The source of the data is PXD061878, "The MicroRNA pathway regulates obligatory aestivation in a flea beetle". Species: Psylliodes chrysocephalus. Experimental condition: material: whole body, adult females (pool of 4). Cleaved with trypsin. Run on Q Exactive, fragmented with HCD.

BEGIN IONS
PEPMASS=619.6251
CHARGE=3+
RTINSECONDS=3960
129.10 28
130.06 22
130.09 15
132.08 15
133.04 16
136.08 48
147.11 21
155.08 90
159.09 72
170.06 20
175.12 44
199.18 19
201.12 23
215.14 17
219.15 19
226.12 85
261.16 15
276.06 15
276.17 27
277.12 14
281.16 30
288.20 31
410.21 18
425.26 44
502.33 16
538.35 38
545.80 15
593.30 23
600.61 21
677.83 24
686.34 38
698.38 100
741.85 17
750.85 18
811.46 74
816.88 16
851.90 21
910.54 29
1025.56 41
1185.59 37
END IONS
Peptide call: GPAMEWC(cam)DVLC(cam)LHLR (0.99)
Mods: carbamidomethylation on C7 and carbamidomethylation on C11; Chemical formula: C80H125N23O22S3; Calculated mass: 1855.8532 Da; Precursor error: +0.2 ppm; Intensity explained: 67%; Bond coverage: 13 of 14; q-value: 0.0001; Precursor neutral mass: 1855.853 Da
Annotation: 175.12: y1 +R, 288.20: y2 +L, 425.26: y3 +H, 538.35: y4 +L, 698.38: y5 +C(cam), 811.46: y6 +L, 910.54: y7 +V, 1025.56: y8 +D, 1185.59: y9 +C(cam), 593.30: y9++, 686.34: y10++ +W, 750.85: y11++ +E, 851.90: y13++ +AM, 155.08: b2 +GP, 226.12: b3 +A, 677.83: y10-NH3++, 741.85: y11-H2O++, 276.06: internal C(cam)D, 133.04: imm C(cam), 159.09: imm W